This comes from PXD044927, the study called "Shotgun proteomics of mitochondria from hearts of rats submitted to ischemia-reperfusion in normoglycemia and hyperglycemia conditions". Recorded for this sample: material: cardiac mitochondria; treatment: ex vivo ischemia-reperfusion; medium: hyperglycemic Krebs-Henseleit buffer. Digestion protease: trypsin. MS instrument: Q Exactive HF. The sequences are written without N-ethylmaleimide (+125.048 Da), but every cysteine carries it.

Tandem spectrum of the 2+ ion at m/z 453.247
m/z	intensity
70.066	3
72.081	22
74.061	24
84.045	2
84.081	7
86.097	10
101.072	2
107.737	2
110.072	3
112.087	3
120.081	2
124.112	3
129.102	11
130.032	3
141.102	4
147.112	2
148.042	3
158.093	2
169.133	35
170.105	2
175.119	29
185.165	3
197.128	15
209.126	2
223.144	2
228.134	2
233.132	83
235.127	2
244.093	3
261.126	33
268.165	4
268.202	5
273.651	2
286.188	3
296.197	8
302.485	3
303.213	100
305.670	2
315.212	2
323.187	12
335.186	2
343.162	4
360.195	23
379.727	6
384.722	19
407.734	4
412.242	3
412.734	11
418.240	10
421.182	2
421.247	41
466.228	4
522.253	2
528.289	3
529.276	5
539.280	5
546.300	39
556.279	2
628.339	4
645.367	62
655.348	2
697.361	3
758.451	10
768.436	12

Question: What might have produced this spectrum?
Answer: M(ox)LVQDKR (confidence 99%)

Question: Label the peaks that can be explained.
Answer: y2 (303.21), a2 (233.13), y5 (645.37), prec-CH4SO^2+ (421.25), y4 (546.30), b2 (261.13), y1 (175.12), b3 (360.20), imm. V (72.08), b2-CH4SO (197.13), y5^2+ (323.19), imm. L/I (86.10), y6 (758.45), y3 (418.24), b3-CH4SO (296.20), imm. K-NH3 (84.08), y6^2+ (379.73), b5-CH4SO (539.28), y4-NH3 (529.28), y5-NH3 (628.34), int(VQD) (343.16), y4-H2O (528.29), int(QD) (244.09), y2-NH3 (286.19), imm. R-NH3 (112.09), imm. Q (101.07), int(VQ) (228.13), imm. Q-NH3 (84.05), y4^2+ (273.65), y1-NH3 (158.09)

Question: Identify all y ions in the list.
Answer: y1, y2, y3, y4, y5 and y6.

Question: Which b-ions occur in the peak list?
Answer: b2 and b3.

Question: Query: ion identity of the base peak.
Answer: The peak at m/z 303.213 comes from y2, that is, the last 2 residues (KR), charge 1+.

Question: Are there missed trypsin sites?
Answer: It contains 1, located after K6.